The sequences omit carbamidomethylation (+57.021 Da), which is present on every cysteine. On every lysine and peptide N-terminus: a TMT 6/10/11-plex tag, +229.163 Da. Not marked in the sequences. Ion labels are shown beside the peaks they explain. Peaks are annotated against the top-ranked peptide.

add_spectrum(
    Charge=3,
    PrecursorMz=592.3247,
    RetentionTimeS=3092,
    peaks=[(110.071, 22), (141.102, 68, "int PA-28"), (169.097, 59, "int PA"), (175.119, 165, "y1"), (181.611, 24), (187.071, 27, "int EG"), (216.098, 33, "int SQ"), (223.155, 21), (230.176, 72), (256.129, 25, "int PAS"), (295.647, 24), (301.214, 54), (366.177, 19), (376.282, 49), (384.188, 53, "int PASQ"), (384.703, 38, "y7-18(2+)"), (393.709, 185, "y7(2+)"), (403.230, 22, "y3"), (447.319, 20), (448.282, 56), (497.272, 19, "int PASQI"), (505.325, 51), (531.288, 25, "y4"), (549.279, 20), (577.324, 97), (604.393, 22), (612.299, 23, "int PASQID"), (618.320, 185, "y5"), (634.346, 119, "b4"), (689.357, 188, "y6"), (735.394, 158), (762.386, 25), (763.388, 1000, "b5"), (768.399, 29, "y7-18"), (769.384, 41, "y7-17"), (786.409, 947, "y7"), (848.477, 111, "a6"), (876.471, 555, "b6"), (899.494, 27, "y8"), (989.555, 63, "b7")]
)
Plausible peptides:
#1 AFEGELIPASQIDR, probability 99%
Theoretical neutral mass: 1773.9464 Da
Precursor mass error: +3.3 ppm
Intensity explained: 85%
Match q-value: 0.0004
Protein: Large ribosomal subunit protein uL10 (rplJ, P0A7J5)
Protein positions: 112-125
Taxon: Escherichia coli
Neutral mass: 1773.952 Da
Stretches of unproven order: A1-G4, I12-D13

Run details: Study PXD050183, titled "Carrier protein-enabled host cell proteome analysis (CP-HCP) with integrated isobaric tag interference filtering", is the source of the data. The sample was sourced from Escherichia coli. Experimental condition: strain: DH5-alpha; material: cell lysate digest; medium: LB broth. Cleaved with trypsin. Fragment spectra were generated by HCD and measured on Orbitrap Fusion.